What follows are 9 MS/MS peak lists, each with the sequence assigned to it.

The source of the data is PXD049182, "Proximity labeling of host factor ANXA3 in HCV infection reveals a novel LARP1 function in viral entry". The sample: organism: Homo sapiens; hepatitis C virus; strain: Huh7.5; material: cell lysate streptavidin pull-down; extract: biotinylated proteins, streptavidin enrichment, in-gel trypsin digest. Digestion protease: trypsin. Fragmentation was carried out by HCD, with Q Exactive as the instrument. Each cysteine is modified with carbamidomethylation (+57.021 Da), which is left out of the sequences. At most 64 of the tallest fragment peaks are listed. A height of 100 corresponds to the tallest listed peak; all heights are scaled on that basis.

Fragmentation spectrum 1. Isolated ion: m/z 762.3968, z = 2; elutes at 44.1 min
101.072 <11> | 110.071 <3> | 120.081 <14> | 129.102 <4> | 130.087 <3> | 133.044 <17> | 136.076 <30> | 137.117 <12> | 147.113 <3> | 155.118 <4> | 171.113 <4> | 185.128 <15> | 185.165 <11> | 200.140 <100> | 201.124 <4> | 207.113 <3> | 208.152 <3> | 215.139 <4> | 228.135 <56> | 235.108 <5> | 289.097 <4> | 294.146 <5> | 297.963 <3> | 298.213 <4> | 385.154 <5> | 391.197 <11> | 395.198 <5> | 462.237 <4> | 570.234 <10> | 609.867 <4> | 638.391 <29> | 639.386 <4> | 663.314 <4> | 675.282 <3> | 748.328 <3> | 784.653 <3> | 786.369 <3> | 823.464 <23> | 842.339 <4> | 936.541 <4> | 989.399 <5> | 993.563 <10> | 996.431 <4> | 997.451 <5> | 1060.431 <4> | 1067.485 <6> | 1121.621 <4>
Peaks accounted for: y1 = 185.128, y2 = 298.213, y6 = 638.391, y8 = 823.464, y9 = 936.541, y10 = 993.563, y11 = 1121.621, b3-H2O = 385.154, b5-H2O = 570.234, a2 = 215.139, internal GLG = 228.135, imm(Q) = 101.072, imm(C(cam)) = 133.044
Candidates, best first:
1. ELCQGLGQPGSVLR(+10.01), probability 99%

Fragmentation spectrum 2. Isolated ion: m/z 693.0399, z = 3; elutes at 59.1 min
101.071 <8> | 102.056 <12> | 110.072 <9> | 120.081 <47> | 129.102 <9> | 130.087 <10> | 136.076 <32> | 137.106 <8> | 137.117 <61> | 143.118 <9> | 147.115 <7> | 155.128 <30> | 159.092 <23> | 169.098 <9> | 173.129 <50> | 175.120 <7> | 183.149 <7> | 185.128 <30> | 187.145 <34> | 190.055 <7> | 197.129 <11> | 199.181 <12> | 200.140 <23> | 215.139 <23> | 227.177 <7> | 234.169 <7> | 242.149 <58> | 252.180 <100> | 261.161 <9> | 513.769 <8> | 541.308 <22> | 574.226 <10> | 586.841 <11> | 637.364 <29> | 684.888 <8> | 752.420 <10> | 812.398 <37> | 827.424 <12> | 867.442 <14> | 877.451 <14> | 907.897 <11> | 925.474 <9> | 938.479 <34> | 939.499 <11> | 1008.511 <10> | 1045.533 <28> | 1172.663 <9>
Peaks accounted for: y1 = 155.128, y2 = 252.180, y6 = 752.420, y7 = 867.442, y8 = 938.479, b7 = 812.398, b8 = 925.474, b9++ = 513.769, y1-H2O = 137.117, y2-H2O = 234.169, b9-H2O = 1008.511, imm(E) = 102.056, imm(F) = 120.081
Candidates, best first:
1. K(+8.01)FLDGNELTLADCNLLPK(+8.01), probability 90%

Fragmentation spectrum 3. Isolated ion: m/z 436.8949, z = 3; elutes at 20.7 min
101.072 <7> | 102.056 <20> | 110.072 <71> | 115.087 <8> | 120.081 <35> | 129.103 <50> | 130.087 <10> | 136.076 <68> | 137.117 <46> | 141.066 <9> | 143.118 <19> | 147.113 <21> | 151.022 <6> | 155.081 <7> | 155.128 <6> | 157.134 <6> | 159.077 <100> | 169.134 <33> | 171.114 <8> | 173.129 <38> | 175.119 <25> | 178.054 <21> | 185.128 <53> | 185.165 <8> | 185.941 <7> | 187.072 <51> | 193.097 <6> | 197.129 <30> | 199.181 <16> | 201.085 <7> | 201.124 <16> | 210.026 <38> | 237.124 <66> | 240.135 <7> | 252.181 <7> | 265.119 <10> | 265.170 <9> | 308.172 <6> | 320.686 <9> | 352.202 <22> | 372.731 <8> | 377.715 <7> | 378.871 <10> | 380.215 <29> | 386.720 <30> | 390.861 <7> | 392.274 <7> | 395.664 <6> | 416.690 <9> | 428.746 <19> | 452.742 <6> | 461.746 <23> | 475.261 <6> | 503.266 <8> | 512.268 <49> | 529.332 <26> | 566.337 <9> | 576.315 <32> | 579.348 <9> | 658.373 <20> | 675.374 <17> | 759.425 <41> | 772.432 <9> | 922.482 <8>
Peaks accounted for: y1 = 185.128, y3 = 392.274, y4 = 529.332, y4++ = 265.170, y5 = 658.373, y6 = 759.425, y6++ = 380.215, y7 = 922.482, y7++ = 461.746, y8++ = 512.268, b2 = 187.072, y5-H2O++ = 320.686, y7-H2O++ = 452.742, y8-H2O++ = 503.266, a2 = 159.077, internal AV-CO = 143.118, internal AV = 171.114, internal VT-CO = 173.129, internal VT = 201.124, internal TY-CO = 237.124, internal TY = 265.119, imm(E) = 102.056, imm(H) = 110.072, imm(Y) = 136.076
Candidates, best first:
1. DAVTYTEHAK(+8.01)R(+10.01), probability 99%

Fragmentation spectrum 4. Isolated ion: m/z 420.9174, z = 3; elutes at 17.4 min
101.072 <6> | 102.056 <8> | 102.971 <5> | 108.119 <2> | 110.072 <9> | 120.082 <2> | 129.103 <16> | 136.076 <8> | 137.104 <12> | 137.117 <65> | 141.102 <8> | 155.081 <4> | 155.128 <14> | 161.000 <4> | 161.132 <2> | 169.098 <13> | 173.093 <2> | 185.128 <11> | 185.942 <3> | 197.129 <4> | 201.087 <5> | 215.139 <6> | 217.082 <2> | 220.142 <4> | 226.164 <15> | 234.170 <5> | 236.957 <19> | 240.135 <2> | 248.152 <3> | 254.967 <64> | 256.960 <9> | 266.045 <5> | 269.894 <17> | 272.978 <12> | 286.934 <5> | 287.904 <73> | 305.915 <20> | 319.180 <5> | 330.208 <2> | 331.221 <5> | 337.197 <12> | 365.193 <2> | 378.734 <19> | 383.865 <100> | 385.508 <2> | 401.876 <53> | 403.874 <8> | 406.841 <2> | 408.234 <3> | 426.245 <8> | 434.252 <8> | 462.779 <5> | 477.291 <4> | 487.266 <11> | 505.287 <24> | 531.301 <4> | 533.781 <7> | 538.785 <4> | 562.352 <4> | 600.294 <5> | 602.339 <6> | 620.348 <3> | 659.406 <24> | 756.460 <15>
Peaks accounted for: y1 = 155.128, y2 = 226.164, y4 = 426.245, y5 = 562.352, y6 = 659.406, y6++ = 330.208, y7 = 756.460, y7++ = 378.734, y9++ = 462.779, b3 = 337.197, b4 = 434.252, b5 = 505.287, b6 = 602.339, y1-H2O = 137.117, y4-H2O = 408.234, b2-H2O = 248.152, a5 = 477.291, internal APA = 240.135, internal PPK(+8.01) = 331.221, internal PPK(+8.01)AE = 531.301, imm(E) = 102.056
Candidates, best first:
1. K(+8.01)EAPAPPK(+8.01)AEAK(+8.01), probability 99%

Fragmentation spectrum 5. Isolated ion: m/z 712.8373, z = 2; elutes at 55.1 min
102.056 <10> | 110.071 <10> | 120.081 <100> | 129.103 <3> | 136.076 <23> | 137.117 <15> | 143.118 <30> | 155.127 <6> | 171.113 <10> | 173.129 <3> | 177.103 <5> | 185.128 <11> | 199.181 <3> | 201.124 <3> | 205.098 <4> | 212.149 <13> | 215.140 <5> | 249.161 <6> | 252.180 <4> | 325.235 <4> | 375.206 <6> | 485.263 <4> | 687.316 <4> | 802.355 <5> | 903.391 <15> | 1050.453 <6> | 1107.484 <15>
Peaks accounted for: y1 = 155.127, y2 = 212.149, y3 = 325.235, y4 = 485.263, y6 = 687.316, y7 = 802.355, y8 = 903.391, y9 = 1050.453, y10 = 1107.484, b2 = 171.113, b4 = 375.206, y1-H2O = 137.117, a2 = 143.118, internal FG-CO = 177.103, internal FG = 205.098, imm(F) = 120.081
Candidates, best first:
1. GIFGFTDSDCIGK(+8.01), probability 99%

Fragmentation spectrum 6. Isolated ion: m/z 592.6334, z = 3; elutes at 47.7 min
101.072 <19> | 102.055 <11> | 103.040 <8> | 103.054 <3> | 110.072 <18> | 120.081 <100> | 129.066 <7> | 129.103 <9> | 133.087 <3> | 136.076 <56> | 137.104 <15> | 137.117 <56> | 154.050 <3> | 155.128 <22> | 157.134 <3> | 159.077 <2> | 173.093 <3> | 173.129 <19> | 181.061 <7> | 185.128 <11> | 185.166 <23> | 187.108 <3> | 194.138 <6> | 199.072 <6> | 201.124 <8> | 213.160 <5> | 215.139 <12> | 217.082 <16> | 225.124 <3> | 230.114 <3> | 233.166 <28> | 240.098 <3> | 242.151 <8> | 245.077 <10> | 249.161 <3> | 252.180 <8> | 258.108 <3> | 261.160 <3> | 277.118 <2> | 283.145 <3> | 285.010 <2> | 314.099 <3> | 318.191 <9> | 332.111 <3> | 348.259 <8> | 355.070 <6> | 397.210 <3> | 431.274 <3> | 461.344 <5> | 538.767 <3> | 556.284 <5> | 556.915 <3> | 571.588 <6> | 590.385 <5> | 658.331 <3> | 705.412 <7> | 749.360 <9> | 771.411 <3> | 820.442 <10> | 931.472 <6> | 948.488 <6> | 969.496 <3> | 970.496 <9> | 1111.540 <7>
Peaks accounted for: y1 = 155.128, y3 = 348.259, y4 = 461.344, y5 = 590.385, y6 = 705.412, y7 = 820.442, y8 = 948.488, y9++ = 556.284, b2 = 261.160, y1-H2O = 137.117, y8-NH3 = 931.472, y12-H2O++ = 749.360, a2 = 233.166, internal GK(+8.01) = 194.138, internal DE-CO = 217.082, internal QE-CO = 230.114, internal QE-H2O = 240.098, internal LQ = 242.151, internal DE = 245.077, internal QE = 258.108, internal EF = 277.118, imm(Q) = 101.072, imm(E) = 102.055, imm(F) = 120.081, imm(Y) = 136.076
Candidates, best first:
1. FLQEFYQDDELGK(+8.01)K(+8.01), probability 99%

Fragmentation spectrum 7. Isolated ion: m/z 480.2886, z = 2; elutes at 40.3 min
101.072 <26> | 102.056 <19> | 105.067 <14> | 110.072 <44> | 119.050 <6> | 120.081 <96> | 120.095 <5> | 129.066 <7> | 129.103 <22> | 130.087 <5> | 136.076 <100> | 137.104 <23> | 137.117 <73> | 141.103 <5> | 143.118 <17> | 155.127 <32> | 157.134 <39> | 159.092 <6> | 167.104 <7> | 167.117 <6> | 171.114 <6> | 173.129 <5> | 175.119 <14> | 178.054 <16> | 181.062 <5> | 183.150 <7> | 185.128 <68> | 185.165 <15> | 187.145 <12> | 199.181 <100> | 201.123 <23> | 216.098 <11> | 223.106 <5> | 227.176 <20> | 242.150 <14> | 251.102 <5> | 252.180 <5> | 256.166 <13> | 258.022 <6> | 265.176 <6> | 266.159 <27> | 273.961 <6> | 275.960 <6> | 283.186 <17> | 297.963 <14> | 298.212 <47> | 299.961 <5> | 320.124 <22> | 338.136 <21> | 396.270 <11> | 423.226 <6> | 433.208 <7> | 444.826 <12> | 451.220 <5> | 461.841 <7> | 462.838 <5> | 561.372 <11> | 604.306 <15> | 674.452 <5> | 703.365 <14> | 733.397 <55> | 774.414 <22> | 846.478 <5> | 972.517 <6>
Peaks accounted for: y1 = 155.127, y2 = 283.186, y3 = 396.270, y6 = 733.397, y7 = 846.478, b2 = 227.176, y1-H2O = 137.117, y2-H2O = 265.176, y2-NH3 = 266.159, a2 = 199.181, internal SSY-H2O = 320.124, internal SSY = 338.136, internal LSSY = 451.220, imm(Q) = 101.072, imm(Y) = 136.076
Candidates, best first:
1. LLSSYLQK(+8.01), probability 99%

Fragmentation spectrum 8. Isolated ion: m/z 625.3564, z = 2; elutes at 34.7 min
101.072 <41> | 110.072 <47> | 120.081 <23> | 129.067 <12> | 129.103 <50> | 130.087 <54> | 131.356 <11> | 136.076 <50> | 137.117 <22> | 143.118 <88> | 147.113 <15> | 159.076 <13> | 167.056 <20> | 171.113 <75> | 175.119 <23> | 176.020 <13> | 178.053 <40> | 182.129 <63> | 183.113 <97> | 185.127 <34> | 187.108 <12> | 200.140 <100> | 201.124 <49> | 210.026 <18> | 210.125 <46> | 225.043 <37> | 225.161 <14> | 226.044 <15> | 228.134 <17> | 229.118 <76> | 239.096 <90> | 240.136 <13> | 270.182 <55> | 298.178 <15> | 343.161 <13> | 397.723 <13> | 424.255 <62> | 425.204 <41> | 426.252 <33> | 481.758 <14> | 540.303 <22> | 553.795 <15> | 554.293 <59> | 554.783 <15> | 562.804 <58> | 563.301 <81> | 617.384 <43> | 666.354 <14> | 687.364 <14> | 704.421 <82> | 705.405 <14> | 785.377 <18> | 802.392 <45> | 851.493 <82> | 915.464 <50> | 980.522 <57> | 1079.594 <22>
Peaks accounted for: y1 = 185.127, y4 = 424.255, y6 = 617.384, y7 = 704.421, y8 = 851.493, y8++ = 426.252, y9 = 980.522, y10 = 1079.594, y10++ = 540.303, b2 = 171.113, b3 = 270.182, y9-H2O++ = 481.758, a2 = 143.118, internal PAA = 240.136, imm(F) = 120.081
Candidates, best first:
1. GIVEFSGK(+8.01)PAAR(+10.01), probability 99%

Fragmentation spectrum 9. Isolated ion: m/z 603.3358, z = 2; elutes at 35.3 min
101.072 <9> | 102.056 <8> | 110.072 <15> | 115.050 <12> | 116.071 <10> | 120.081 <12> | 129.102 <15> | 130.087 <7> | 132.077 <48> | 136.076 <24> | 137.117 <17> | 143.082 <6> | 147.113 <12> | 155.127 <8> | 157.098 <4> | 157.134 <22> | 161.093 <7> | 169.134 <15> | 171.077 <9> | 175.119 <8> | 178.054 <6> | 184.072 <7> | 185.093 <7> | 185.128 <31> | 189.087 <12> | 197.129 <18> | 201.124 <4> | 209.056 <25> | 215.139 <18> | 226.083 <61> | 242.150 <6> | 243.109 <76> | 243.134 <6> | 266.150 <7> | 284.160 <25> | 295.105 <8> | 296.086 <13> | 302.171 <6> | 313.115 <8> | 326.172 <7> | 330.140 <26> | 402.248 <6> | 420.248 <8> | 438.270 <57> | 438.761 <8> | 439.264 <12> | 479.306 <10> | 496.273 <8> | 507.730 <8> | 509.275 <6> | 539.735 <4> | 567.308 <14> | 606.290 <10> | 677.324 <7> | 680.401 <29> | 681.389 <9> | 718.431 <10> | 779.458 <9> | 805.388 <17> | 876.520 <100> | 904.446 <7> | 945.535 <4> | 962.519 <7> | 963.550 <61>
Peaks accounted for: y1 = 185.128, y2 = 242.150, y4 = 438.270, y5 = 567.308, y5++ = 284.160, y6 = 680.401, y7 = 779.458, y8 = 876.520, y8++ = 438.761, y9 = 963.550, b2 = 243.109, b3 = 330.140, y9-H2O = 945.535, b2-NH3 = 226.083, b3-NH3 = 313.115, internal VG-CO = 129.102, internal VG = 157.098, internal PV-CO = 169.134, internal SP = 185.093, internal PV = 197.129, internal LE-CO = 215.139, internal LE = 243.134, internal EPV = 326.172, imm(Q) = 101.072, imm(E) = 102.056
Candidates, best first:
1. NQSPVLEPVGR(+10.01), probability 90%